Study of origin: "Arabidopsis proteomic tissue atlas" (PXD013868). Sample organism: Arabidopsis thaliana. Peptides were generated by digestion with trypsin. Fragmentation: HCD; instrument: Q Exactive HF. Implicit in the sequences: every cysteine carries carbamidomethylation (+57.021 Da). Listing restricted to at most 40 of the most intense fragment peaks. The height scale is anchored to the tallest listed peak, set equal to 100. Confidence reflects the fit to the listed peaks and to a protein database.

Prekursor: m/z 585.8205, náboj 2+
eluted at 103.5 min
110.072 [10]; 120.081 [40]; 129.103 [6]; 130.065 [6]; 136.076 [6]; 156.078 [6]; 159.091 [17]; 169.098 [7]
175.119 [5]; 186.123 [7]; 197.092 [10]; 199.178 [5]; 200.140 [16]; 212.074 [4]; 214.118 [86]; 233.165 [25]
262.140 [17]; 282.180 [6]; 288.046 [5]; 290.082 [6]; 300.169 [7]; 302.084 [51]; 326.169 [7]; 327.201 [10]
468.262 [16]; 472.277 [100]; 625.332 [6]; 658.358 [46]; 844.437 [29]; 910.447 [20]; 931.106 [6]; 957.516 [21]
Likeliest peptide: VNIWWPLDK, almost certain
PTMs: none; Molecular formula: C58H83N13O13; Calculated monoisotopic mass: 1169.6233 Da; Explained intensity: 60%; Measured neutral mass: 1169.626 Da
Assignments:
110.072 [10] = none; 120.081 [40] = none; 129.103 [6] = y1-18; 130.065 [6] = none; 136.076 [6] = none; 156.078 [6] = none; 159.091 [17] = imm. W; 169.098 [7] = none
175.119 [5] = none; 186.123 [7] = a2; 197.092 [10] = b2-17; 199.178 [5] = none; 200.140 [16] = none; 212.074 [4] = none; 214.118 [86] = b2; 233.165 [25] = none
262.140 [17] = y2; 282.180 [6] = none; 288.046 [5] = none; 290.082 [6] = none; 300.169 [7] = internal IW; 302.084 [51] = none; 326.169 [7] = internal PLD; 327.201 [10] = b3
468.262 [16] = none; 472.277 [100] = y4; 625.332 [6] = none; 658.358 [46] = y5; 844.437 [29] = y6; 910.447 [20] = none; 931.106 [6] = none; 957.516 [21] = y7